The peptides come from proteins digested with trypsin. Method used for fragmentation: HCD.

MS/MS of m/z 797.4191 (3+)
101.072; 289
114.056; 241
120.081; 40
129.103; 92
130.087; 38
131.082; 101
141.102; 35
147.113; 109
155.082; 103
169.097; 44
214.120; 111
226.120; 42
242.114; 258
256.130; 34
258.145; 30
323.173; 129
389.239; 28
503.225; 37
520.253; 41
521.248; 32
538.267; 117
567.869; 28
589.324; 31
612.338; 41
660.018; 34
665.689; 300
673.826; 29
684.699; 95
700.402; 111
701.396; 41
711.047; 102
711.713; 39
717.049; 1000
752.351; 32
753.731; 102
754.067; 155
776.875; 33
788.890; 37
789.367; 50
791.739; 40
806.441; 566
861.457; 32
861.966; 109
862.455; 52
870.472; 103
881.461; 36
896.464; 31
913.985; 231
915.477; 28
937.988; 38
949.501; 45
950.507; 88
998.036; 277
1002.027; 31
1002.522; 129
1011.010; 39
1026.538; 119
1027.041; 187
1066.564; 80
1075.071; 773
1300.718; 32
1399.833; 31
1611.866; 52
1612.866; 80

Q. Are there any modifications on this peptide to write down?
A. Yes, report acetylation on the N-terminus.

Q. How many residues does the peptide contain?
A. It contains 22 residues.

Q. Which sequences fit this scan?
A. [+42.0106]-AQPGPASQPDVSLQQRVAELEK (confidence 99%)

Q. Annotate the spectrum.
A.
101.07	immonium Q
114.06	b1
129.10	y1-H2O
130.09	y1-NH3
141.10	internal PA-CO
147.11	y1
155.08	internal PG
169.10	internal PA
214.12	a2
226.12	internal QP
242.11	b2
256.13	internal PAS
258.15	y2-H2O
323.17	internal PGPA
389.24	y3
538.27	internal PGPASQ
589.32	y5
684.70	y19^3+
700.40	y12^2+
717.05	y20^3+
791.74	p-NH3^3+
806.44	y14^2+
861.46	y15-H2O^2+
861.97	y15-NH3^2+
870.47	y15^2+
913.99	y16^2+
949.50	y17^2+
998.04	y18^2+
1026.54	y19^2+
1027.04	y19^2+ M+1
1066.56	y20-NH3^2+
1075.07	y20^2+
1300.72	y11
1611.87	y14
1612.87	y14 M+1